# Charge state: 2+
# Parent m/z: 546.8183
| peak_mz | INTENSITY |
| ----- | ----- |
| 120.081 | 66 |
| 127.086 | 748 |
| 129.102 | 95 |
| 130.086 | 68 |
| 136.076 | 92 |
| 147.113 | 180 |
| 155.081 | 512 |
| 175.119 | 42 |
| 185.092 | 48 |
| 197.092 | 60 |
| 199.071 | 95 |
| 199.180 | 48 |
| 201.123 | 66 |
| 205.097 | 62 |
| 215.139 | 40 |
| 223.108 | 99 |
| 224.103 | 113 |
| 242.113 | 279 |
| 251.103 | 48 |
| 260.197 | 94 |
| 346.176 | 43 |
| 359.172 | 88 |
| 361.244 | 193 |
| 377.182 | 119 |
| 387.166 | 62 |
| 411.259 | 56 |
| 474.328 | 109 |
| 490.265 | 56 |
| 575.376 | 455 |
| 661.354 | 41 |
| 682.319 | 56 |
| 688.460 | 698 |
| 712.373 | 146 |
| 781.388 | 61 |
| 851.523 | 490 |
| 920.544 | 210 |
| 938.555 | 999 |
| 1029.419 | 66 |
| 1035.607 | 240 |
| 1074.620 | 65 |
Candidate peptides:
#1 GPSYLTLTLK (confidence 0.99)
Modified residues: none; Precursor mass error: -0.6 ppm; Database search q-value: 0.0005; Neutral mass: 1091.622 Da; Order not shown by the fragments: none
Peak assignments: y1 at 147.113, y2 at 260.197, y3 at 361.244, y4 at 474.328, y5 at 575.376, y6 at 688.460, y7 at 851.523, y8 at 938.555, y9 at 1035.607, b2 at 155.081, b3 at 242.113, y1-H2O at 129.102, y1-NH3 at 130.086, y8-H2O at 920.544, b3-H2O at 224.103, b4-H2O at 387.166, a2 at 127.086, internal PS at 185.092, internal LT at 215.139, internal SY-CO at 223.108, internal SY at 251.103, immonium Y at 136.076

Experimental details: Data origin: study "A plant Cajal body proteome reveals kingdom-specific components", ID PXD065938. The sample analysed here came from Nicotiana benthamiana. The study isolates plant Cajal bodies from Nicotiana benthamiana leaves by fluorescence-activated nuclei and particle sorting of coilin-GFP-labelled particles and profiles them by label-free proteomics against nuclear input and negative-control samples. TurboID proximity labelling with Cajal body proteins as baits, against free TurboID, complements the isolated proteome. The deposited runs are search-engine peak list partitions, each pooling spectra from all samples of one experiment. The sample: material: leaf nuclear fractions and isolated Cajal bodies; extract: fluorescence-activated sorted nuclei and particles, crosslink reversed; method: label-free, Orbitrap Exploris 480, top20 HCD; pooled peak list. Digestion protease: trypsin. Peaks come from MaxQuant's processed lists, in which most multiply charged fragments are given as 1+.